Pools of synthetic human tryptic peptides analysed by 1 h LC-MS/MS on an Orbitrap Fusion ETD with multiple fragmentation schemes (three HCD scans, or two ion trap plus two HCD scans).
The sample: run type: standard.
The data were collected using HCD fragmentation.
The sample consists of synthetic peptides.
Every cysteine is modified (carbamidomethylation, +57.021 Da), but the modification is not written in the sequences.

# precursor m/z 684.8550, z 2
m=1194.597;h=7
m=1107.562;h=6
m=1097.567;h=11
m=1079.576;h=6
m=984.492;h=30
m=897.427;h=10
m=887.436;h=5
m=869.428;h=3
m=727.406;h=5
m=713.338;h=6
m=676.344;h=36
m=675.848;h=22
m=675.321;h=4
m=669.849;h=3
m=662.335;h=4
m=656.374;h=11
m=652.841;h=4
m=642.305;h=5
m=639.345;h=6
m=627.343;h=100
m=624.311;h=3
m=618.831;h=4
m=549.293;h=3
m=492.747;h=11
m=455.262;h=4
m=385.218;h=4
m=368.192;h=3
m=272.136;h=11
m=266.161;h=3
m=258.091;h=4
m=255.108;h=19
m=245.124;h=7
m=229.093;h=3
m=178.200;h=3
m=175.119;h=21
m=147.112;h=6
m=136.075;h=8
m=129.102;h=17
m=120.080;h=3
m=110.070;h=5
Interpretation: DRLPCAPSPISR (high)
Modifications: only the fixed ones; Elemental formula: C57H97N19O18S; Precursor mass error: -1.8 ppm; Bonds covered: 9 of 11
Peak annotations:
m=1194.597;h=7 b11+
m=1107.562;h=6 b10+
m=1097.567;h=11 y10+
m=1079.576;h=6 y10-H2O+
m=984.492;h=30 y9+
m=897.427;h=10 b8+
m=887.436;h=5 y8+
m=869.428;h=3 y8-H2O+
m=727.406;h=5 y7+
m=713.338;h=6 b6+
m=676.344;h=36 parent-NH3++
m=675.848;h=22 parent-H2O++
m=675.321;h=4 ?
m=669.849;h=3 ?
m=662.335;h=4 ?
m=656.374;h=11 y6+
m=652.841;h=4 ?
m=642.305;h=5 b5+
m=639.345;h=6 y6-NH3+
m=627.343;h=100 y11++
m=624.311;h=3 ?
m=618.831;h=4 y11-NH3++
m=549.293;h=3 y10++
m=492.747;h=11 y9++
m=455.262;h=4 y4-NH3+
m=385.218;h=4 b3+
m=368.192;h=3 b3-NH3+
m=272.136;h=11 b2+
m=266.161;h=3 ?
m=258.091;h=4 internal-PC
m=255.108;h=19 b2-NH3+
m=245.124;h=7 y2-NH3+
m=229.093;h=3 ?
m=178.200;h=3 ?
m=175.119;h=21 y1+
m=147.112;h=6 ?
m=136.075;h=8 ?
m=129.102;h=17 ?
m=120.080;h=3 ?
m=110.070;h=5 ?